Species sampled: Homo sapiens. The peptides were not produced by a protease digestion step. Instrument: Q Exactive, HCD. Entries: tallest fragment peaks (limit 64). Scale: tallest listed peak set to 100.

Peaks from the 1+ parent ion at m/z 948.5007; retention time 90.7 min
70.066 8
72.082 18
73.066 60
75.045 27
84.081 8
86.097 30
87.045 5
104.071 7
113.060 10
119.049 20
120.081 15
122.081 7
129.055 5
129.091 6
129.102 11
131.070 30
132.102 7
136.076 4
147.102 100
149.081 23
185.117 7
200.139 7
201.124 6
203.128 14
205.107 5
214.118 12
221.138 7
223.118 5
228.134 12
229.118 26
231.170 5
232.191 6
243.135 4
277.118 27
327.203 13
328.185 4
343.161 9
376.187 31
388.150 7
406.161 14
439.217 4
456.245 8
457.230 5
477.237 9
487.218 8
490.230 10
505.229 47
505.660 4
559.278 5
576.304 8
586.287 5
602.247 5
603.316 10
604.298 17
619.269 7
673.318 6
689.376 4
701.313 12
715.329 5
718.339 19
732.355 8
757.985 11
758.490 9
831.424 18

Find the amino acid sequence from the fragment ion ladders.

Precursor record: m/z 948.5007 | charge 1+ | neutral mass 947.493 Da.

b series read N-terminus first; origin at a proton (1.007):
b2 229.118: +228.111 = tentatively D + L/I, or E + V, or M + P, order unknown
b3 376.187: +147.069 = F
b4 505.229: +129.042 = E
b5 604.298: +99.069 = V
b6 718.339: +114.041 = N
b7 831.424: +113.085 = L/I
Remainder from the last b ion to MH+ minus water: 99.07 = V

These singly charged ions give only part of the sequence: {228.111}FEVNLV. L stands for leucine or isoleucine, which have the same mass.

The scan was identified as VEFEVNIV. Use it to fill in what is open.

Gap 228.111 -> VE (228.111)
Peptide mass: 947.496 Da (calculated).

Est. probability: 0.99
Fragment assignments: {"imm. V": 72.082, "imm. L/I": 86.097, "imm. F": 120.081, "a2": 201.124, "b2": 229.118, "y2": 231.170, "y3-H2O": 327.203, "int(EVN)": 343.161, "b3": 376.187, "int(EFE-H2O)": 388.150, "int(EFE)": 406.161, "int(EVNI)": 456.245, "a4": 477.237, "b4-H2O": 487.218, "int(FEVN)": 490.230, "b4": 505.229, "a5": 576.304, "b5-H2O": 586.287, "b5": 604.298, "b6-NH3": 701.313, "b6": 718.339, "b7": 831.424}